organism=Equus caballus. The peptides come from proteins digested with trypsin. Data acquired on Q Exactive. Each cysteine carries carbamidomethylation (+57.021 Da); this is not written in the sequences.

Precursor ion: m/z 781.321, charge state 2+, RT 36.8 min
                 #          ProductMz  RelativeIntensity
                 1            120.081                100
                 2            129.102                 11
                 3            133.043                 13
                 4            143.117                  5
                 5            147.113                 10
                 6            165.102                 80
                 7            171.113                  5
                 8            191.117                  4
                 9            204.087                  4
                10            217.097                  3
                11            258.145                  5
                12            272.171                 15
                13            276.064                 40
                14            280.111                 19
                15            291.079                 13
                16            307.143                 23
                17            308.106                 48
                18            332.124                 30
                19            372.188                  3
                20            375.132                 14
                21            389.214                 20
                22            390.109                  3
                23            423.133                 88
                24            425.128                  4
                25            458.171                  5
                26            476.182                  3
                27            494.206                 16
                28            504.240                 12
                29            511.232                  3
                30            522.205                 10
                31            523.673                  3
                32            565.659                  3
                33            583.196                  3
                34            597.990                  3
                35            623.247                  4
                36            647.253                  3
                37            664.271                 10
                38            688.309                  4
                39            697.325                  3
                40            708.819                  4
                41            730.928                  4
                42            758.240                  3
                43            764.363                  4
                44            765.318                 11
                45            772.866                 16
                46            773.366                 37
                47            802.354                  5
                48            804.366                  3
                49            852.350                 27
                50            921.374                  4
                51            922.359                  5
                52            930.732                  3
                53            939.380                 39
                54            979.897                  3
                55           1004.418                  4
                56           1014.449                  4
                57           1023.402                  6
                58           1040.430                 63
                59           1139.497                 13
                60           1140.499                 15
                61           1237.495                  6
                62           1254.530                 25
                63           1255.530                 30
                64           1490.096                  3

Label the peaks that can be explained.
imm(F)	120.081
y1-H2O	129.102
imm(C(cam))	133.043
y1	147.113
y2-NH3	258.145
int(CD)	276.064
a2	280.111
b2	308.106
y3-NH3	372.188
int(CDV)	375.132
y3	389.214
int(CDN)	390.109
b3	423.133
int(CDVT)	476.182
a4	494.206
y4	504.240
b4	522.205
b5	623.247
y5	664.271
y6	765.318
y7	852.350
y8-H2O	921.374
y8-NH3	922.359
y8	939.380
y9-NH3	1023.402
y9	1040.430
y10	1139.497
y10 13C	1140.499
y11-NH3	1237.495
y11	1254.530
y11 13C	1255.530

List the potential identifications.
- FCDVTSSTCDNQK (90%)